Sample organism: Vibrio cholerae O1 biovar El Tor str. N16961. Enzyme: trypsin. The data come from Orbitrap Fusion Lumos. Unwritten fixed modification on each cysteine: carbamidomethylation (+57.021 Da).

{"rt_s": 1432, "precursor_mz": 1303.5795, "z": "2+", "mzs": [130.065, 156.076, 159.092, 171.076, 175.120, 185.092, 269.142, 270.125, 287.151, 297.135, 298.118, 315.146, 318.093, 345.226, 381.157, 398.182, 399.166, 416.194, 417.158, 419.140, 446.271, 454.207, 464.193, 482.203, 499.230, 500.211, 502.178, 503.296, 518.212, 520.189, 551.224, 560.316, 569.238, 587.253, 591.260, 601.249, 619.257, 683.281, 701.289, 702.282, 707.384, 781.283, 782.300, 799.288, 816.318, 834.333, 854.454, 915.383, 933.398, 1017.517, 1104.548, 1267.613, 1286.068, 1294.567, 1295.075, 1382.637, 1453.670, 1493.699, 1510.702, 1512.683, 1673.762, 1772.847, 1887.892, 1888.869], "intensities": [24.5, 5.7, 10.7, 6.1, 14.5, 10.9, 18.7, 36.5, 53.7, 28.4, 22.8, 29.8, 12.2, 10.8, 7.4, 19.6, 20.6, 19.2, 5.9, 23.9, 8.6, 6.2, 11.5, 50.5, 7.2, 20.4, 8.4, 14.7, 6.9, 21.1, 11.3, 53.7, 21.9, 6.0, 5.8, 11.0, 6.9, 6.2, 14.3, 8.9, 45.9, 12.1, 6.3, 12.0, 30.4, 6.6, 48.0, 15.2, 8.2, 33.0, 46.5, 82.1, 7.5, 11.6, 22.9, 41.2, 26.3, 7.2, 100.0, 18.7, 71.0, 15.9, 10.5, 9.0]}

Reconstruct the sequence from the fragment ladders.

Precursor: m/z 1303.5795; charge: 2+; neutral mass: 2605.144 Da.

y series read C-terminus first; origin at water plus a proton (19.018):
y1 175.120: +156.102 = R
y3 345.226: +170.106 = a gap, perhaps A + V, or G + L/I
y4 446.271: +101.045 = T
y5 503.296: +57.025 = G
y6 560.316: +57.020 = G
y7 707.384: +147.068 = F
y8 854.454: +147.070 = F
y9 1017.517: +163.063 = Y
y10 1104.548: +87.031 = S
y11 1267.613: +163.065 = Y
y12 1382.637: +115.024 = D
y13 1453.670: +71.033 = A
y14 1510.702: +57.032 = G
y15 1673.762: +163.060 = Y
y16 1772.847: +99.085 = V
Difference between MH+ and the last y ion: 833.30 = residues not identified by this step

Starting from a proton (1.007), the b series reads from the N-terminus:
b2 315.146: +314.139 = a gap, perhaps Q + W
b3 416.194: +101.048 = T
b ion 834.333: +418.139 = residues not identified by this step
b ion 933.398: +99.065 = V

Combined: (314.139 Da)T(418.139 Da)VYGADYSYFFGGT(170.106 Da)R. These steps give only the mass of each gap.

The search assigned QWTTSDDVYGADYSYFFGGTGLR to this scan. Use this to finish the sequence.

314.139 Da is QW, whose residues add up to 314.138.
418.139 Da is TSDD, whose residues add up to 418.134.
170.106 Da is GL, whose residues add up to 170.106.
Total: 2605.140 Da calculated, 2605.144 Da from the precursor.

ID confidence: 0.99
Explained peaks: 159.092 [imm. W] | 175.120 [y1] | 287.151 [a2] | 297.135 [b2-H2O] | 298.118 [b2-NH3] | 315.146 [b2] | 318.093 [SDD internal] | 345.226 [y3] | 398.182 [b3-H2O] | 399.166 [b3-NH3] | 416.194 [b3] | 419.140 [TSDD internal] | 446.271 [y4] | 499.230 [b4-H2O] | 500.211 [b4-NH3] | 503.296 [y5] | 560.316 [y6] | 587.253 [b5-NH3] | 701.289 [b6-H2O] | 702.282 [b6-NH3] | 707.384 [y7] | 816.318 [b7-H2O] | 834.333 [b7] | 854.454 [y8] | 915.383 [b8-H2O] | 933.398 [b8] | 1017.517 [y9] | 1104.548 [y10] | 1267.613 [y11] | 1294.567 [parent-H2O(2+)] | 1295.075 [parent-NH3(2+)] | 1382.637 [y12] | 1453.670 [y13] | 1510.702 [y14] | 1673.762 [y15] | 1772.847 [y16]